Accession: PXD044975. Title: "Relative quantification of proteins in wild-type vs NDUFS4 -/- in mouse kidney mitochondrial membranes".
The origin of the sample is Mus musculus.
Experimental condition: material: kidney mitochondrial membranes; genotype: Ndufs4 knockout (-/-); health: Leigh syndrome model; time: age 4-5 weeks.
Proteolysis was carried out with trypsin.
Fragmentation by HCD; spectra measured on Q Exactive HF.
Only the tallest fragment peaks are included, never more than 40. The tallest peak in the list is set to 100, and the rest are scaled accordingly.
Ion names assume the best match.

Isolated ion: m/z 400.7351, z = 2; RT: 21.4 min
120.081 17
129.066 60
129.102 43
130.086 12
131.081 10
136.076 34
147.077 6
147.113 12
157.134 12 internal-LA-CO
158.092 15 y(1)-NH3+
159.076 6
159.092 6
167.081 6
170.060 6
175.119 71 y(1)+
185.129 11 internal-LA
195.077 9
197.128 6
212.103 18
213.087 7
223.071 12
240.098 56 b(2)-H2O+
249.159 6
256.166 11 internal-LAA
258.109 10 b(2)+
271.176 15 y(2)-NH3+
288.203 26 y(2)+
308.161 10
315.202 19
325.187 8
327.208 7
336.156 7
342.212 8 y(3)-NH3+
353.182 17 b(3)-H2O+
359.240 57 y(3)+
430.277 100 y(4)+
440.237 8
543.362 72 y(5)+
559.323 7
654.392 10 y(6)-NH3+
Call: EQLAALR
ID confidence: probable
Modified residues: none
Elemental formula: C34H61N11O11
Matched intensity: 59%
Stretches of unproven order: E1-Q2